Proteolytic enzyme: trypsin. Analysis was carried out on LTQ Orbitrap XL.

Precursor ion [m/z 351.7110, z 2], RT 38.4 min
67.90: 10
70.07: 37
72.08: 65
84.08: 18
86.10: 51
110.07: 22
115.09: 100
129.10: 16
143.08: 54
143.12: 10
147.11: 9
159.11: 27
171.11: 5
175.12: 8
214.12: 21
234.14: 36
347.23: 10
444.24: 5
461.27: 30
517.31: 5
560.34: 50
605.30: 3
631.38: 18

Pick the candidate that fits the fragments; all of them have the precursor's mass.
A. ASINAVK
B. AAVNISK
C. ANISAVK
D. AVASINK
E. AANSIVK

B, that is, AAVNISK. Compare the matched b and y ions: 2 for A, 7 for B, 2 for C, 4 for D and 4 for E.

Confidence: 99%
Assignments:
| m/z | ion |
|---|---|
| 72.08 | imm. V |
| 84.08 | imm. K-NH3 |
| 86.10 | imm. L/I |
| 115.09 | a2 |
| 129.10 | y1-H2O |
| 143.08 | b2 |
| 143.12 | internal AV-CO |
| 147.11 | y1 |
| 171.11 | internal AV |
| 214.12 | internal VN |
| 234.14 | y2 |
| 347.23 | y3 |
| 444.24 | y4-NH3 |
| 461.27 | y4 |
| 560.34 | y5 |
| 631.38 | y6 |